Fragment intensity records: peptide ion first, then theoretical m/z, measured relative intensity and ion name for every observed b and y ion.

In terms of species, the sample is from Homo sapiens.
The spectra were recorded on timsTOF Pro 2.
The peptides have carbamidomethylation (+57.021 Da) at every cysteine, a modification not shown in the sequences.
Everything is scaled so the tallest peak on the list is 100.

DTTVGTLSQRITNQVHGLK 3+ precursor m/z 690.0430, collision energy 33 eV
#1 (318.130; 41) b3
#2 (417.198; 44) b4
#3 (454.277; 35) y4
#4 (474.219; 30) b5
#5 (575.267; 55) b6
#6 (637.341; 30) b12^2
#7 (647.373; 65) y11^2
#8 (690.889; 38) y12^2
#9 (747.431; 49) y13^2
#10 (795.447; 28) y7
#11 (797.955; 49) y14^2
#12 (826.466; 100) y15^2
#13 (876.000; 50) y16^2
#14 (876.455; 26) b16^2
#15 (896.495; 28) y8
#16 (926.524; 30) y17^2

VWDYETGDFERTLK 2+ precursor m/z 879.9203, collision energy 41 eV
#1 (286.155; 86) b2
#2 (401.182; 100) b3
#3 (517.346; 67) y4
#4 (564.245; 89) b4
#5 (646.388; 33) y5
#6 (693.288; 70) b5
#7 (793.457; 64) y6
#8 (908.484; 19) y7
#9 (965.505; 69) y8
#10 (966.384; 99) b8
#11 (1066.553; 49) y9
#12 (1195.595; 60) y10
#13 (1242.495; 16) b10
#14 (1358.659; 38) y11
#15 (1398.596; 19) b11
#16 (1473.686; 8) y12
#17 (1499.644; 42) b12
#18 (1612.728; 39) b13

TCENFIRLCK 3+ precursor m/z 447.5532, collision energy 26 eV
#1 (262.086; 96) b2
#2 (307.143; 82) y2
#3 (345.210; 96) y5^2
#4 (418.744; 15) y6^2
#5 (475.766; 21) y7^2
#6 (540.287; 71) y8^2
#7 (576.329; 70) y4
#8 (620.302; 52) y9^2
#9 (689.413; 100) y5
#10 (836.481; 45) y6
#11 (950.524; 37) y7
#12 (1079.567; 23) y8

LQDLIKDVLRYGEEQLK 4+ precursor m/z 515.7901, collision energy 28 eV
#1 (259.153; 100) y4^2
#2 (260.197; 60) y2
#3 (357.177; 54) b3
#4 (470.261; 65) b4
#5 (517.298; 86) y4
#6 (617.843; 54) y10^2
#7 (675.357; 72) y11^2
#8 (703.362; 55) y6
#9 (739.404; 75) y12^2
#10 (795.946; 74) y13^2
#11 (836.949; 43) b14^2
#12 (866.425; 32) y7
#13 (900.978; 90) b15^2
#14 (910.002; 64) y15^2

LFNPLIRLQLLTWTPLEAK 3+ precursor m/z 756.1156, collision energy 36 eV
#1 (472.255; 100) b4
#2 (658.377; 82) y6
#3 (844.456; 54) y7
#4 (946.572; 53) y16^2
#5 (1003.594; 56) y17^2
#6 (1058.588; 74) y9

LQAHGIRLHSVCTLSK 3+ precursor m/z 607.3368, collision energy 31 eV
#1 (313.187; 31) b3
#2 (347.229; 21) y3
#3 (445.272; 49) b8^2
#4 (450.246; 26) b4
#5 (600.830; 43) y10^2
#6 (606.852; 34) b11^2
#7 (608.307; 30) y5
#8 (685.882; 57) y12^2
#9 (686.867; 22) b12^2
#10 (707.376; 19) y6
#11 (737.391; 33) b13^2
#12 (754.412; 22) y13^2
#13 (789.930; 100) y14^2
#14 (794.408; 52) y7
#15 (837.449; 20) b15^2
#16 (853.960; 25) y15^2
#17 (889.537; 26) b8
#18 (931.467; 22) y8
#19 (1113.628; 27) b10
#20 (1200.652; 30) y10

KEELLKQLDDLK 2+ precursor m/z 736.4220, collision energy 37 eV
#1 (260.197; 46) y2
#2 (375.224; 100) y3
#3 (387.187; 41) b3
#4 (490.251; 68) y4
#5 (500.271; 45) b4
#6 (603.335; 31) y5
#7 (613.356; 77) b5
#8 (731.393; 57) y6
#9 (741.451; 40) b6
#10 (859.488; 31) y7
#11 (869.509; 35) b7
#12 (972.572; 23) y8
#13 (982.593; 21) b8
#14 (1085.656; 38) y9
#15 (1097.620; 25) b9
#16 (1212.647; 62) b10
#17 (1214.699; 21) y10
#18 (1325.731; 22) b11
#19 (1343.742; 25) y11

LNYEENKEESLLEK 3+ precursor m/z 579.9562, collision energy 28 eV
#1 (228.134; 42) b2
#2 (276.155; 29) y2
#3 (359.703; 6) y6^2
#4 (389.239; 43) y3
#5 (391.198; 24) b3
#6 (502.324; 17) y4
#7 (510.735; 37) b8^2
#8 (545.293; 49) y9^2
#9 (575.257; 41) b9^2
#10 (589.356; 33) y5
#11 (609.814; 41) y10^2
#12 (649.283; 31) b5
#13 (674.336; 82) y11^2
#14 (675.315; 26) b11^2
#15 (718.398; 32) y6
#16 (755.867; 58) y12^2
#17 (763.326; 19) b6
#18 (796.378; 42) b13^2
#19 (812.889; 100) y13^2
#20 (847.441; 41) y7
#21 (891.421; 21) b7
#22 (975.536; 21) y8
#23 (1020.463; 23) b8
#24 (1089.579; 22) y9
#25 (1149.506; 25) b9
#26 (1218.621; 20) y10
#27 (1236.538; 24) b10

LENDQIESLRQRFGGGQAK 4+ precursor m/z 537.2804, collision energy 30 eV
#1 (243.134; 49) b2
#2 (357.177; 30) b3
#3 (474.754; 48) y9^2
#4 (517.273; 56) y6
#5 (552.805; 68) y10^2
#6 (599.807; 39) b10^2
#7 (600.262; 39) b5
#8 (652.863; 51) y12^2
#9 (664.341; 42) y7
#10 (717.384; 66) y13^2
#11 (773.926; 54) y14^2
#12 (837.955; 45) y15^2
#13 (843.932; 56) b14^2
#14 (895.469; 100) y16^2
#15 (900.953; 45) b16^2
#16 (952.490; 51) y17^2

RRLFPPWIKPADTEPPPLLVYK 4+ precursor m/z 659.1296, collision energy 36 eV
#1 (287.185; 63) b4^2
#2 (310.176; 74) y2
#3 (366.736; 84) y6^2
#4 (415.263; 78) y7^2
#5 (463.789; 95) y8^2
#6 (477.277; 80) b7^2
#7 (533.819; 18) b8^2
#8 (573.362; 46) b4
#9 (597.867; 71) b9^2
#10 (636.348; 85) y11^2
#11 (646.393; 100) b10^2
#12 (681.911; 55) b11^2
#13 (732.465; 63) y6
#14 (739.425; 67) b12^2
#15 (789.949; 57) b13^2
#16 (829.518; 41) y7
#17 (840.982; 77) y15^2
#18 (854.470; 74) b14^2
#19 (926.571; 86) y8
#20 (1055.614; 18) y9